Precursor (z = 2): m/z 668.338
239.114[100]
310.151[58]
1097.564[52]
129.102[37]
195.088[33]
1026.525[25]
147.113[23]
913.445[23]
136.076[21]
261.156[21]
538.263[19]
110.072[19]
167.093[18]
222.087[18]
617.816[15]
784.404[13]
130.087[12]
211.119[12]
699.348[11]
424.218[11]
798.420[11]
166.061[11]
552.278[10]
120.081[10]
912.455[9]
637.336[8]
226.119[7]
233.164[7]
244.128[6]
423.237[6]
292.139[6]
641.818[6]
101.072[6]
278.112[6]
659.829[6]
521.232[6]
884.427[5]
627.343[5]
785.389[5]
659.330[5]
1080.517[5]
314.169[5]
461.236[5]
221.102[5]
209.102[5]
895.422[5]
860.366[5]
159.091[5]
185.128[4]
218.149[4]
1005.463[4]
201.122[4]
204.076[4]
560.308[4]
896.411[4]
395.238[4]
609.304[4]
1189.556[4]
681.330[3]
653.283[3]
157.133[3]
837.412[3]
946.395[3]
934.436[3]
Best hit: THAIEFVNYNK (confidence 99%)
Formula: C61H90N16O18 | Calculated mass: 1334.6619 Da | Precursor neutral mass: 1334.661 Da
Explained peaks: imm(H) at 110.07; imm(F) at 120.08; y1-H2O at 129.10; y1-NH3 at 130.09; imm(Y) at 136.08; y1 at 147.11; AI-CO internal at 157.13; AI internal at 185.13; HA internal at 209.10; a2 at 211.12; b2-H2O at 221.10; b2 at 239.11; y2-NH3 at 244.13; y2 at 261.16; NY internal at 278.11; b3-H2O at 292.14; b3 at 310.15; AIE internal at 314.17; a4 at 395.24; b4 at 423.24; y3 at 424.22; y4-NH3 at 521.23; y4 at 538.26; b5 at 552.28; y10-NH3++ at 609.30; y10++ at 617.82; y5 at 637.34; precursor-H2O++ at 659.33; precursor-NH3++ at 659.83; b6-H2O at 681.33; b6 at 699.35; y6 at 784.40; b7 at 798.42; b8-NH3 at 895.42; y7-NH3 at 896.41; b8 at 912.46; y7 at 913.45; y8 at 1026.53; y9 at 1097.56; b10 at 1189.56

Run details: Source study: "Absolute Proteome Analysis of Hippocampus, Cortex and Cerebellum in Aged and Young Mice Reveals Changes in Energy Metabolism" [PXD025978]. Taxonomy: Mus musculus. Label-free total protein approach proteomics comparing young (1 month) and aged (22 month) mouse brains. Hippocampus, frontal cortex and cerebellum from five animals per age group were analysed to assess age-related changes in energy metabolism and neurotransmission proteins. Recorded for this sample: strain: C57BL/10J; extract: SDS lysate, MED FASP LysC and trypsin digest. Cleaved with trypsin. MS instrument: Q Exactive HF | fragmentation: HCD.